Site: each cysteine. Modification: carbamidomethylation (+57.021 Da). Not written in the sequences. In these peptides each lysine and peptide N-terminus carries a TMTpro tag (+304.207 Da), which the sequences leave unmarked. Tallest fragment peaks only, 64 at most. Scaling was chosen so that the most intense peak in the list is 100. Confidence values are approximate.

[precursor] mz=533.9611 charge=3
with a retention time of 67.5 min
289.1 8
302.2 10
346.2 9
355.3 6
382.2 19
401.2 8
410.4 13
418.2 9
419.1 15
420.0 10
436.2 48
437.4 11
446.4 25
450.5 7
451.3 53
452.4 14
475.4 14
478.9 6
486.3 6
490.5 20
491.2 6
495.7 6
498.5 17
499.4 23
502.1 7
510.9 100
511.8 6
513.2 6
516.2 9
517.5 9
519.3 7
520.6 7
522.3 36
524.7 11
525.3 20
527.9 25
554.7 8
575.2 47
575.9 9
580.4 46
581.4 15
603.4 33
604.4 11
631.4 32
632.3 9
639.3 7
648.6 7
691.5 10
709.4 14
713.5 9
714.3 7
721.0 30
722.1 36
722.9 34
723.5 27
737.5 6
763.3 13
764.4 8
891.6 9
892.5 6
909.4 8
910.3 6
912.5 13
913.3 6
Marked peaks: {"y1 +K": 451.3, "y2 +E": 580.4, "y3 +E": 709.4, "y3^2": 355.3, "y4^2 +Q": 419.1, "y5^2 +C": 499.4, "b2 +AV": 475.4, "b3 +Q": 603.4, "b4 +C": 763.3, "b4^2": 382.2, "b5 +Q": 891.6, "b5^2": 446.4, "b6^2 +E": 510.9, "b7^2 +E": 575.2, "y4-H2O^2": 410.4, "prec-H2O^3": 527.9, "y1 M+1": 452.4, "y2 M+1": 581.4, "b3 M+1": 604.4, "b4 M+1": 764.4}
Suggested sequence: AVQCQEEK
Match confidence: very strong, 99%
Calculated mass: 1598.8583 Da
Precursor mass error: +2.0 ppm
Share of listed intensity explained: 47%
Backbone bonds with an ion: 6 of 7
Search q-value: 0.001
From protein: Ankyrin repeat domain-containing protein 26 (ANKRD26, Q9UPS8)
Taxon: Homo sapiens
Precursor neutral mass: 1598.861 Da
Residues the ladder does not order: A1-V2

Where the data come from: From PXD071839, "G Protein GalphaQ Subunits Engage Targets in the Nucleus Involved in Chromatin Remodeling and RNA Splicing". The sample derives from Homo sapiens. The sample: strain: HEK293A; material: cells; extract: streptavidin pulldown of biotinylated proteins; multiplexed conditions: Galphaq(Q209L)-TurboID, Galphaq(wild type)-TurboID, TurboID-CaaX control. Proteolytic enzyme: trypsin. Fragment spectra were generated by CID and measured on Orbitrap Fusion. Fragment tolerance: 0.5 m/z.